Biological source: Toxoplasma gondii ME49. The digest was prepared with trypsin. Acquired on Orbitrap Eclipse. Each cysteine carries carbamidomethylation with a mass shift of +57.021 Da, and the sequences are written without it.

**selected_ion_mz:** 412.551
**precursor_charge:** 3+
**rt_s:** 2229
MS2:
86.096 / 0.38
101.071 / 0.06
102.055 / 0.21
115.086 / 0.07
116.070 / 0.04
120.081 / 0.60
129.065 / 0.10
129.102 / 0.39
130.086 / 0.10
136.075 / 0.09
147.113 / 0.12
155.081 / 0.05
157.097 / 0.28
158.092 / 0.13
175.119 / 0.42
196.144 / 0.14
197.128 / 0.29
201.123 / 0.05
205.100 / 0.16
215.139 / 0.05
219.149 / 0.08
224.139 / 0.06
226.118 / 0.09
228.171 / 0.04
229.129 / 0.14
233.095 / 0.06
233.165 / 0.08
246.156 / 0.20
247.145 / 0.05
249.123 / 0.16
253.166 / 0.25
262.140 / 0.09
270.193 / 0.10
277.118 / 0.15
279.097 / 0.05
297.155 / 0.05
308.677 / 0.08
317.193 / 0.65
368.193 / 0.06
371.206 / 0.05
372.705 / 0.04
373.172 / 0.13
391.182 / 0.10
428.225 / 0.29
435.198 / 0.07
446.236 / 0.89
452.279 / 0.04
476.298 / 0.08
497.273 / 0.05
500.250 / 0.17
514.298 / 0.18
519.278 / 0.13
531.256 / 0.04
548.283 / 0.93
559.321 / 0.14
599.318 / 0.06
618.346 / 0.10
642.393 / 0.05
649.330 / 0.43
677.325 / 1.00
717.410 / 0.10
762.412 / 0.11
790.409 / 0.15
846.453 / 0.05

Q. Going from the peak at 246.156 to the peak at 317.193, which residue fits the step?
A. gap=71.037; residue=alanine (A); residue mass=71.037

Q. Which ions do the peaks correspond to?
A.
imm L/I: 86.096
imm E: 102.055
imm Y: 136.075
y1-17: 158.092
y1: 175.119
y2-17: 229.129
y2: 246.156
b2-17: 253.166
b2: 270.193
YD internal: 279.097
y3: 317.193
y4-18: 428.225
RYD internal: 435.198
y4: 446.236
b4: 548.283
y5: 559.321
a5: 649.330
b5: 677.325
a6: 762.412
b6: 790.409

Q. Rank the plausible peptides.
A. LRYDELEAAR [99%]

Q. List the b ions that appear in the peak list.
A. b2, b4, b5 and b6.

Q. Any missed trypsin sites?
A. n = 1; after R2.

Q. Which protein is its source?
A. Inner membrane complex protein IMC2A (IMC2A, S8G6H2), residues 789 to 798.